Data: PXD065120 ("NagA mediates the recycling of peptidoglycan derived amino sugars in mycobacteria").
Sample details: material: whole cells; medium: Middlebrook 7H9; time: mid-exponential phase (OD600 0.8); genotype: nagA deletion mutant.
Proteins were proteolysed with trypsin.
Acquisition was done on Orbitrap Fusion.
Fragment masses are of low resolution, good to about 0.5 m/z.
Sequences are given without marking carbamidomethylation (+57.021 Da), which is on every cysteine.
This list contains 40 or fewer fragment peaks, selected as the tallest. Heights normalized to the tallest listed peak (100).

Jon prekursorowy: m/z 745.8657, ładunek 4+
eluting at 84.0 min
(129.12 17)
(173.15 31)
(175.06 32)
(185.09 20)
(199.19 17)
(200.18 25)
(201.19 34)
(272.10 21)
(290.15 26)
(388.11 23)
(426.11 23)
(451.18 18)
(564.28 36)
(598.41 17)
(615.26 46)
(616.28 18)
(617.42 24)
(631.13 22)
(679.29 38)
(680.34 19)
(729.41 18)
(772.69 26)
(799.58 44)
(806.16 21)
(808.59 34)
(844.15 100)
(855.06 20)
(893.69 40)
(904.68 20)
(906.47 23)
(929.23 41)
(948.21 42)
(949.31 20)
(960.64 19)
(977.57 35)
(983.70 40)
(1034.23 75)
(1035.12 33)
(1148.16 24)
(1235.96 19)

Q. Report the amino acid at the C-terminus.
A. Arginine, symbol R.

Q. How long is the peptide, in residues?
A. Number of residues: 28.

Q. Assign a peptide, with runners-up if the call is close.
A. {"TVFGHGYTFGGHPVSAAVAM(ox)ANLDIFER": "99%"}

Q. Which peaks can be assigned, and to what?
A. a2 173.15 | y1 175.06 | b2 201.19 | b5^2+ 272.10 | y3 451.18 | y4 564.28 | y10^2+ 598.41 | b12^2+ 631.13 | y5 679.29 | y5 iso1 680.34 | b14^2+ 729.41 | b15^2+ 772.69 | b16-18^2+ 799.58 | b16^2+ 808.59 | b17^2+ or b25^3+ 844.15 | b18^2+ 893.69 | y7 906.47 | y17^2+ or b19^2+ 929.23 | y27^3+ 960.64 | y8 977.57

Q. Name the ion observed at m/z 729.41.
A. The signal at m/z 729.41 is annotated b14^2+: the first 14 residues (TVFGHGYTFGGHPV), charge 2+.

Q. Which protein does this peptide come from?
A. Aminotransferase class III (MSMEI_1623, I7F950), residues 322 to 349; number of other genes with the same peptide: 1.

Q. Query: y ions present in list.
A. y1, y3, y4, y5, y7, y8, y10 and y27.

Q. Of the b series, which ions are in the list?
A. b2, b5, b12, b14, b15, b16 and b18.